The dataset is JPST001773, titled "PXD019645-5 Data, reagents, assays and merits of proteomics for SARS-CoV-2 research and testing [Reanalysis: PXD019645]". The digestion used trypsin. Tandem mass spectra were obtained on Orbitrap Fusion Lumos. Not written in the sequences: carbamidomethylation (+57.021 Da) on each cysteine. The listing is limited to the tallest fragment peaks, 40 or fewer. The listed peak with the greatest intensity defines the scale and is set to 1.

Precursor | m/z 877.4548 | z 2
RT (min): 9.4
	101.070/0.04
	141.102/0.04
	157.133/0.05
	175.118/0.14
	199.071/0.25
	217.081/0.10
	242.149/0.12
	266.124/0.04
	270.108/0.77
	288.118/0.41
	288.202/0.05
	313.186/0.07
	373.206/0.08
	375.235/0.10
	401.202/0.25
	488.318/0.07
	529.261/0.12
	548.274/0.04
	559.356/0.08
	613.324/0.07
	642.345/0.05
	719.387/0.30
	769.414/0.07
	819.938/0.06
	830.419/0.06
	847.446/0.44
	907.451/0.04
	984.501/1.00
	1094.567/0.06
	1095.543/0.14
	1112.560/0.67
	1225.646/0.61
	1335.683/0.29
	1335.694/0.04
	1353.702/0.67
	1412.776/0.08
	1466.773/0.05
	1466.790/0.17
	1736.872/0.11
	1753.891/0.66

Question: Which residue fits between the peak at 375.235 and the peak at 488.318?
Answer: The gap is 113.083, which matches leucine or isoleucine (L/I), residue mass 113.084.

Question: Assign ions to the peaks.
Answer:
* 984.501 = y8
* 270.108 = b3-H2O
* 1353.702 = y11
* 1112.560 = y9
* 1753.891 = precursor
* 1225.646 = y10
* 847.446 = y7
* 288.118 = b3
* 719.387 = y6
* 401.202 = b4
* 199.071 = b2-H2O
* 1466.790 = y12
* 1095.543 = y9-NH3
* 175.118 = y1
* 529.261 = b5
* 242.149 = int IQ
* 217.081 = b2
* 375.235 = y3
* 373.206 = a4
* 559.356 = y5
* 769.414 = y13(2+)
* 613.324 = y10(2+)
* 313.186 = int AIQ
* 488.318 = y4
* 830.419 = y7-NH3
* 819.938 = y14(2+)
* 642.345 = b6
* 288.202 = y2
* 266.124 = int QH
* 1335.694 = y11-H2O
* 548.274 = y9-NH3(2+)
* 101.070 = imm(Q)

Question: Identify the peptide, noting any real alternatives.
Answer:
- DTAIQLQHQCALSLR (99%)

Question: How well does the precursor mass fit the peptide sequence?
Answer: That is an error of +0.5 ppm, since the calculated m/z is 877.4543.

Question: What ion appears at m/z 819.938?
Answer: The ion at m/z 819.938 is y14(2+), corresponding to the last 14 residues (TAIQLQHQCALSLR), charge 2+.